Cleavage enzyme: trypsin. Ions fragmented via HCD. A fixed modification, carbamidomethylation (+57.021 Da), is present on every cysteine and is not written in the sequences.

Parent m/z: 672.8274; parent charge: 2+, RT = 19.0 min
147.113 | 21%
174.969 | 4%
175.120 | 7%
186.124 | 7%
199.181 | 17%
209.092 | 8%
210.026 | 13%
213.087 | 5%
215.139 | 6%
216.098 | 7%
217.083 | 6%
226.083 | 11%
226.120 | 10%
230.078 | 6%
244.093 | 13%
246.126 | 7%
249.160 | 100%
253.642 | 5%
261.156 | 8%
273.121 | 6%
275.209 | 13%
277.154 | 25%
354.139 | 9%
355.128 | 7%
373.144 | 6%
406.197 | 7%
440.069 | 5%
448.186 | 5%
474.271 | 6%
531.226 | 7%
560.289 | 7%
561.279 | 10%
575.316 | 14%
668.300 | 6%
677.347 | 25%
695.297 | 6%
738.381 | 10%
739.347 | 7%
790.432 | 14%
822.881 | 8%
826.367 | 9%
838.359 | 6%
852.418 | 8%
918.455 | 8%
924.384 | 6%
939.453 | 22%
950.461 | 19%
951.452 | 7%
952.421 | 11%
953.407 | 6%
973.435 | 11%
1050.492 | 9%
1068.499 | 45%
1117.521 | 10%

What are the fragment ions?
147.113 y1; 474.271 y4; 575.316 y5; 738.381 y6; 852.418 y7; 939.453 y8; 1068.499 y9; 277.154 b2; 406.197 b3; 1050.492 y9-H2O; 249.160 a2; 216.098 internal-TN; 217.083 internal-ES

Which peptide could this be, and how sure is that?
YIESNYTNNVK (0.99)

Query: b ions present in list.
b2 and b3.

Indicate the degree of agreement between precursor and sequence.
Error +3.3 ppm vs. calculated m/z 672.8251.

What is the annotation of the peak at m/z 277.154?
m/z 277.154 is labelled b2, which refers to the first 2 residues (YI), charge 1+.